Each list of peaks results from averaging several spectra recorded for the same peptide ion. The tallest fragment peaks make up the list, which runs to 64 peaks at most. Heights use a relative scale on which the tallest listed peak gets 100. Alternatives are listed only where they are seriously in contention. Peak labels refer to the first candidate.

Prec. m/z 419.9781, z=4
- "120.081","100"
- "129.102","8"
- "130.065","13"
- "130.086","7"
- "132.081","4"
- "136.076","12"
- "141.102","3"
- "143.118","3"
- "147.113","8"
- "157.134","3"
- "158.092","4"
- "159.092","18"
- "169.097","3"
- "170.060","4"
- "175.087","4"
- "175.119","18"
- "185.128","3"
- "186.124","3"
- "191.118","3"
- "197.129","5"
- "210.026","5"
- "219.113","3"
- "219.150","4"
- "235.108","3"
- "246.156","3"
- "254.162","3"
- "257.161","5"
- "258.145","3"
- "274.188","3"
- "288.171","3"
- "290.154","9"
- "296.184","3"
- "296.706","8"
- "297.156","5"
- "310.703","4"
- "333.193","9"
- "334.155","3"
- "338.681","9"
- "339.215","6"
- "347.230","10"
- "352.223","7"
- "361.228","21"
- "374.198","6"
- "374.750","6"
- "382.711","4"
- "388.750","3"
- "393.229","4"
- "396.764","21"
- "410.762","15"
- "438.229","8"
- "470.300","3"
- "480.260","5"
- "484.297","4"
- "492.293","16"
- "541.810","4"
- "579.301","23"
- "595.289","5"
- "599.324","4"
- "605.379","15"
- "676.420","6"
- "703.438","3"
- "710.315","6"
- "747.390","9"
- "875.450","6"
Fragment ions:
120.081 imm F
129.102 y1-H2O
130.086 y1-NH3
147.113 y1
159.092 imm W
254.162 b4^2
296.184 b2-NH3
310.703 b5^2
333.193 y2
334.155 int. FW
352.223 b6-H2O^2
361.228 b6^2
410.762 b7^2
480.260 y3
484.297 b8^2
541.810 b9^2
595.289 y4
599.324 b10^2
703.438 b6-H2O
710.315 y5
Matches:
1. RRPPITVFDDFWK [high, 99%]
Molecular formula: C80H117N21O19
Bonds covered: 9 of 12
From protein: NH(3)-dependent NAD(+) synthetase (nadE, P18843)
Location: 262-274
Protein's organism: Escherichia coli
Stretches of unproven order: R1-P4

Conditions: In terms of species, the sample is from Escherichia coli. Spectra were acquired by HCD fragmentation.